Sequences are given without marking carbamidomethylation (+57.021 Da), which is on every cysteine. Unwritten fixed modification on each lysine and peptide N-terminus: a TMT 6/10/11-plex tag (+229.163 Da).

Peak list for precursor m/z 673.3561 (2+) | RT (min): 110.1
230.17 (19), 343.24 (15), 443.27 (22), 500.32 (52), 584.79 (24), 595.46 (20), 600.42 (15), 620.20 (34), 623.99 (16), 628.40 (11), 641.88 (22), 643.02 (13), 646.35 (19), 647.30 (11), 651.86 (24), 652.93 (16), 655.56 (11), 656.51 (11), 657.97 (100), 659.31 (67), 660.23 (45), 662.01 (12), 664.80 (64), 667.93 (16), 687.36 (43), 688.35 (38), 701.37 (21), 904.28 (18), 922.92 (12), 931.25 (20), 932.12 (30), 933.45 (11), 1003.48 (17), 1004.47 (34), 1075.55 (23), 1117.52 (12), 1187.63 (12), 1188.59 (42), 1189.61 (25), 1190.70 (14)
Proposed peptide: no reliable match
Measured neutral mass: 1344.698 Da

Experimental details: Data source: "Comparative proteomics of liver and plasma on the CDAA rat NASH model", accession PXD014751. Organism(s): Rattus norvegicus. Sample conditions: strain: Han Wistar (RjHan:WI); time: 12 weeks on diet; diet: CDAA and CSAA animals mixed in one TMT plex. Proteins were digested with trypsin. The peptide ions were fragmented by CID; the mass spectrometer was Orbitrap Fusion Lumos. Fragment masses are of low resolution, good to about 0.5 m/z.